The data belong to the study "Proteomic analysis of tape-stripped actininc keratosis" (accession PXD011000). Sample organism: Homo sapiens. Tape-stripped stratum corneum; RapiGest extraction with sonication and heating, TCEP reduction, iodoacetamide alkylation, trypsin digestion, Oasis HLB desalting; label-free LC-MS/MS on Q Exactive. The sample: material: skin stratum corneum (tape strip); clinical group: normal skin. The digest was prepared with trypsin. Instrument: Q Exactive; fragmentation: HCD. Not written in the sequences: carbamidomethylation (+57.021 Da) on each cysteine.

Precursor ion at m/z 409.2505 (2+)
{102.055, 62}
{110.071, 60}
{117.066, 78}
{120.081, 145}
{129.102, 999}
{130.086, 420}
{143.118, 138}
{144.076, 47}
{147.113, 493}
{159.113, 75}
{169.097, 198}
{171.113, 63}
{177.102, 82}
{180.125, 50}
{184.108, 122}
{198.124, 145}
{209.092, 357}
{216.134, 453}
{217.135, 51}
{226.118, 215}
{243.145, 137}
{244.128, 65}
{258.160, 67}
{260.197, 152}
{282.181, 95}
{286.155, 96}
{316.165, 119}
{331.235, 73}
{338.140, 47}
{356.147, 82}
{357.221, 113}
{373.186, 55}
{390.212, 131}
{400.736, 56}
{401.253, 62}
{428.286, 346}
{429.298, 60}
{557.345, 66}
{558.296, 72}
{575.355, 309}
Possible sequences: {"NKFPAIK": 0.99}
Modifications: none
Elemental formula: C39H64N10O9
Monoisotopic mass: 816.4858 Da
Intensity explained: 61%
Backbone bonds with an ion: 5 of 6
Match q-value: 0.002
From protein: Protein-glutamine gamma-glutamyltransferase E (TGM3, Q08188)
Species: Homo sapiens
Order taken from the database: N1-K2
Interpreted peaks: 129.10 is y1-H2O; 147.11 is y1; 130.09 is y1-NH3; 428.29 is y4; 575.36 is y5; 226.12 is b2-NH3; 169.10 is internal-PA; 260.20 is y2; 120.08 is immonium F; 243.15 is b2; 390.21 is b3; 316.17 is internal-FPA; 282.18 is internal-PAI; 331.24 is y3; 400.74 is precursor-NH3^2+; 373.19 is b3-NH3